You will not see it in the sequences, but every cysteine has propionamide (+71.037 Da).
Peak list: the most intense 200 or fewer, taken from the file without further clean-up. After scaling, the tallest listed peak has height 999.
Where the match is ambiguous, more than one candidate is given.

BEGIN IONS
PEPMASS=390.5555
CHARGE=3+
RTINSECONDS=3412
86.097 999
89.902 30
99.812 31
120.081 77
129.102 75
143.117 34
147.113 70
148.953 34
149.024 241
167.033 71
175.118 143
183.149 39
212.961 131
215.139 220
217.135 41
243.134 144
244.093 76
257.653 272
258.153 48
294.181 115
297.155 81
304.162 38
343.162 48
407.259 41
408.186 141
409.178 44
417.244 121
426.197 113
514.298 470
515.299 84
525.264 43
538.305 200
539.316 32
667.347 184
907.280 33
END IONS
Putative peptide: ENVTVLPLER (0.99)
Elemental formula: C51H88N14O17
Monoisotopic mass: 1168.6452 Da
Matched intensity: 62%
Bonds covered: 6 of 9
Source protein: Dihydropyrimidine dehydrogenase [NADP(+)] (DPYD, Q28007)
Location: 900-909
Species: Bos taurus
Observed mass: 1168.645 Da
Order not shown by the fragments: E1-N2, T4-L6
Fragment assignments: 175.118: y1; 304.162: y2; 417.244: y3; 514.298: y4; 257.653: y4++; 244.093: b2; 343.162: b3; 426.197: b4-H2O; 525.264: b5-H2O; 215.139: internal LE-CO; 243.134: internal LE; 86.097: immonium L/I; 258.153: y4++ isotope; 515.299: y4 isotope

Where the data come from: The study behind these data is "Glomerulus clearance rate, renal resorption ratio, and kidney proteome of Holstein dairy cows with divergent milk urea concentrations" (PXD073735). The specimen is from Bos taurus. Recorded for this sample: strain: German Holstein; material: kidney cortex and medulla; medium: total mixed ration, 15% crude protein. The proteins underwent trypsin digestion. For these measurements the instrument was Q Exactive HF.